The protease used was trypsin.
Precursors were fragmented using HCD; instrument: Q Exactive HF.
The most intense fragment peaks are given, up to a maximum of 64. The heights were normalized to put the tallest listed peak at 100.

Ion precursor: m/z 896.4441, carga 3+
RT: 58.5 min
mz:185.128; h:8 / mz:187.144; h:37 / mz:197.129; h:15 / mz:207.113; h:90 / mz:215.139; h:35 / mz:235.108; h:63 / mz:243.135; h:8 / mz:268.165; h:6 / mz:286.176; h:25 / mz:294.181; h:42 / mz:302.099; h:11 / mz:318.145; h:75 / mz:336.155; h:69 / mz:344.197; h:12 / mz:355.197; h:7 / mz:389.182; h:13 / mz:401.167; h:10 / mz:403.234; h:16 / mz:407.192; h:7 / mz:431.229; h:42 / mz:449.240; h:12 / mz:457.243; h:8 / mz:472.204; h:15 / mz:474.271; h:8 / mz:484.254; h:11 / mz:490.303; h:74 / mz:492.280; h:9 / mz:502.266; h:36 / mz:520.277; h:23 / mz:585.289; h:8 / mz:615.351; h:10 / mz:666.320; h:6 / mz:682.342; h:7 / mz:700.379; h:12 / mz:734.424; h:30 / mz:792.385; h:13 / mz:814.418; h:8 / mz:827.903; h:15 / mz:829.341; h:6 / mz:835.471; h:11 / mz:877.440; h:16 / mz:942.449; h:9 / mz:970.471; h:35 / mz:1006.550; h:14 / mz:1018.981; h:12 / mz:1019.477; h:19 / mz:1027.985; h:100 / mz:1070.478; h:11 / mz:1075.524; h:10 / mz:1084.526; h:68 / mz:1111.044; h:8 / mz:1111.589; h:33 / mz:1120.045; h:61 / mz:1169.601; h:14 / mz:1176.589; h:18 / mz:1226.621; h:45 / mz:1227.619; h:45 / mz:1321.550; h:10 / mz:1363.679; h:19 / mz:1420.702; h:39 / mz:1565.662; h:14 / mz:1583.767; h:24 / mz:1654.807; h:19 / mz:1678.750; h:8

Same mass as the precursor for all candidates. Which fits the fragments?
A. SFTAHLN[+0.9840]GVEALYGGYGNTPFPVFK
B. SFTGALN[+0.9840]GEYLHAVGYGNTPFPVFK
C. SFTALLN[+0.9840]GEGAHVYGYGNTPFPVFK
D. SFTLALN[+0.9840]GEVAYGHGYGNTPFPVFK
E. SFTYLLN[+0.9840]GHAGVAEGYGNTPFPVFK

Which one? D, SFTLALN[+0.9840]GEVAYGHGYGNTPFPVFK.

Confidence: 0.99
Explained peaks: {"internal LA": 185.128, "internal TL-CO": 187.144, "y3++": 197.129, "a2": 207.113, "internal TL": 215.139, "b2": 235.108, "internal TLA-H2O": 268.165, "internal TLA": 286.176, "y2": 294.181, "internal N[+0.9840]GE": 302.099, "b3-H2O": 318.145, "b3": 336.155, "internal FPV": 344.197, "internal N[+0.9840]GEV": 401.167, "b4-H2O": 431.229, "b4": 449.240, "y4": 490.303, "a5": 492.280, "b5-H2O": 502.266, "b5": 520.277, "b6-H2O": 615.351, "y12++": 682.342, "y6": 734.424, "y14++": 792.385, "y15++": 827.903, "y7": 835.471, "y16++": 877.440, "y18++": 970.471, "y19-H2O++": 1018.981, "y19-NH3++": 1019.477, "y19++": 1027.985, "y20-H2O++": 1075.524, "y20++": 1084.526, "y21-H2O++": 1111.044, "y21++": 1120.045, "y10": 1169.601, "y22++": 1176.589, "y11": 1226.621, "y11 M+1": 1227.619, "y12": 1363.679, "y13": 1420.702, "y14": 1583.767, "y15": 1654.807}